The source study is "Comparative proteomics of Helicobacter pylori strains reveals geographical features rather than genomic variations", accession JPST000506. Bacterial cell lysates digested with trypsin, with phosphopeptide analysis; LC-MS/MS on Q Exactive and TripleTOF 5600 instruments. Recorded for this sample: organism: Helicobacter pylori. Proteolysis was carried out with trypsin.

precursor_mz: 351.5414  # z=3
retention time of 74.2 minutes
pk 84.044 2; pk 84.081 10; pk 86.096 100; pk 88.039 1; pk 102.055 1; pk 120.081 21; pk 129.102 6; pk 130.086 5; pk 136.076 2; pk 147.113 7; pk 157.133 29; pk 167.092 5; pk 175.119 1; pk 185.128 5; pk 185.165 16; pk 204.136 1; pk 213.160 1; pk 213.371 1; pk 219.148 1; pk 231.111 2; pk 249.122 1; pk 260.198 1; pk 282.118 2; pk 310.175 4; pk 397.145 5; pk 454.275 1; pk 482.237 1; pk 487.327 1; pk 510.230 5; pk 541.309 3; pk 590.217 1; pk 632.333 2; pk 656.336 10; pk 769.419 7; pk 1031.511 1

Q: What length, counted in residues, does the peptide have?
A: 9 residues long.

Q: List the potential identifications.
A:
#1 AIVLDSH(cam)LK (90%)

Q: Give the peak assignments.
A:
84.08 immonium K-NH3
86.10 immonium L/I
88.04 immonium D
129.10 y1-H2O
130.09 y1-NH3
147.11 y1
157.13 a2
185.13 b2
185.17 int. IV-CO
213.16 int. IV
260.20 y2
282.12 int. SH(cam)
397.15 int. DSH(cam)
454.28 y3
510.23 int. LDSH(cam)
541.31 y4
656.34 y5
769.42 y6

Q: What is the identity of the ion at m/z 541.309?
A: m/z 541.309 is labelled y4, which refers to the last 4 residues (SHLK), charge 1+.

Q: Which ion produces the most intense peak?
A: The ion observed at m/z 86.096 is immonium L/I. It represents the immonium ion of leucine or isoleucine.

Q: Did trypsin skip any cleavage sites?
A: Zero missed sites.

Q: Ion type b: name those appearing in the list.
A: b2.